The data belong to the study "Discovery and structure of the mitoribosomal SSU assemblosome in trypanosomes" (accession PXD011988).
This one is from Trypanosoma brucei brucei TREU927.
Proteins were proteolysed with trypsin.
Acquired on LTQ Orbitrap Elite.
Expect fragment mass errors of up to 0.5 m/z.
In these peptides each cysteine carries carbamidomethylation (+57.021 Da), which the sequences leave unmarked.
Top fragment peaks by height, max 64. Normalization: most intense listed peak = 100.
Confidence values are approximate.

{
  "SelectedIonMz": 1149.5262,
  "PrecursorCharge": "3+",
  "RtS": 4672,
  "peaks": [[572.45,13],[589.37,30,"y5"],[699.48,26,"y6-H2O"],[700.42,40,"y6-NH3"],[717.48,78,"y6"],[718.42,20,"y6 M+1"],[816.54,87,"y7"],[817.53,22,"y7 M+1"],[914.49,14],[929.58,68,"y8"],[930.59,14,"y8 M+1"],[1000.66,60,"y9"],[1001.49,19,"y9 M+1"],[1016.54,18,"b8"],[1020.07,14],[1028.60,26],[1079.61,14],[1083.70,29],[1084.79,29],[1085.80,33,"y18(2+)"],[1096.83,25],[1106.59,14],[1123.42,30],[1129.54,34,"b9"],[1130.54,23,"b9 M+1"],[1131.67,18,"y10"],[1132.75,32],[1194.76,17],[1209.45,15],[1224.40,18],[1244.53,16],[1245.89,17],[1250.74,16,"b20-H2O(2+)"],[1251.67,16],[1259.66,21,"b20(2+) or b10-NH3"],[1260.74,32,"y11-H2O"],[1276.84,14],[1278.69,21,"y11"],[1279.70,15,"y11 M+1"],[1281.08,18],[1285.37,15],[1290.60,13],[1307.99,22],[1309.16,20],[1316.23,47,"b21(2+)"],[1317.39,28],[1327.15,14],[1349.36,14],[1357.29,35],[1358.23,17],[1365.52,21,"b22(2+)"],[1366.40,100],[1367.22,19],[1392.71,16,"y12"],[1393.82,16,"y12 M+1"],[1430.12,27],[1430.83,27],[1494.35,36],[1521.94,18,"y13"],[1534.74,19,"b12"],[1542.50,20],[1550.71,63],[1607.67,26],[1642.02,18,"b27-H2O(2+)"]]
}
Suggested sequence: NVEIPHYYLFEECCAENM(ox)MALVQQLNSK (0.80) / NVEIPHYYLFEECCAENMM(ox)ALVQQLNSK (0.20)
These differ only in where the modification sits.
Protein match: Dihydrolipoamide acetyltransferase component of pyruvate dehydrogenase complex (Tb10.6k15.3080, Q38AK7)
Protein positions: 238-265